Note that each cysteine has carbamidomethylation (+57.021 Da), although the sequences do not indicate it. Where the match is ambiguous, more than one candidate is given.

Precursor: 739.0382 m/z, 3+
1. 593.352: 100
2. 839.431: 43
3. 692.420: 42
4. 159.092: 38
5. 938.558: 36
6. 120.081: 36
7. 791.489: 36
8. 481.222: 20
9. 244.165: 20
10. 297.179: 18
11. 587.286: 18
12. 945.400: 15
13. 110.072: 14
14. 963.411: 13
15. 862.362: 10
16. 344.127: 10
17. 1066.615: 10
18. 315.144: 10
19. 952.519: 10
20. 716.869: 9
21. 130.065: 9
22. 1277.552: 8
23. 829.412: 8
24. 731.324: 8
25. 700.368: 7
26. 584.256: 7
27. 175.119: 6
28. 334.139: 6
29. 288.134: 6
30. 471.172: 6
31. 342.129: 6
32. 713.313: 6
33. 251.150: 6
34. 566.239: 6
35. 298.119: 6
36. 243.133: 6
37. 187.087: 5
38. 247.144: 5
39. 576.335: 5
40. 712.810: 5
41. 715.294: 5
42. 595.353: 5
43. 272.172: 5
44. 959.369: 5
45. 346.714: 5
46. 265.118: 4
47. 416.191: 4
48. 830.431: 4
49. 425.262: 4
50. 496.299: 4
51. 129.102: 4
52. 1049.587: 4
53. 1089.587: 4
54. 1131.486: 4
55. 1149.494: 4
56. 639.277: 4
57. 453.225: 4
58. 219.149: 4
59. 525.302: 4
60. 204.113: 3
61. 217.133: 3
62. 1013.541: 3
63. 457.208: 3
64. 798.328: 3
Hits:
1. FPEDELMTWQFVVPAHLR | high
Mass error: -0.2 ppm | Protein match: CUB domain-containing protein 1 (CDCP1, Q9H5V8) | Protein positions: 244-261 | Observed mass: 2214.093 Da | Order taken from the database: F1-L6, H16-L17
Ion assignments:
m/z 593.352: y(5)
m/z 692.420: y(6)
m/z 159.092: imm W
m/z 938.558: y(8)
m/z 120.081: imm F
m/z 791.489: y(7)
m/z 297.179: y(5)^2
m/z 945.400: b(8)-H2O
m/z 110.072: imm H
m/z 963.411: b(8)
m/z 862.362: b(7)
m/z 1066.615: y(9)
m/z 315.144: WQ internal
m/z 1277.552: b(10)
m/z 731.324: b(6)
m/z 584.256: PEDEL internal
m/z 175.119: y(1)
m/z 288.134: TW internal
m/z 471.172: PEDE internal
m/z 342.129: PED internal
m/z 713.313: b(6)-H2O
m/z 251.150: HL internal
m/z 243.133: EL internal
m/z 247.144: FV internal
m/z 715.294: PEDELM internal
m/z 346.714: y(6)^2
m/z 416.191: TWQ internal
m/z 425.262: y(3)
m/z 496.299: y(4)
m/z 1049.587: y(9)-NH3
m/z 1131.486: b(9)-H2O
m/z 1149.494: b(9)
m/z 219.149: FV-CO internal
m/z 525.302: y(9)-NH3^2
m/z 217.133: a(2)

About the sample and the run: Organism: Homo sapiens. Fragmentation by HCD.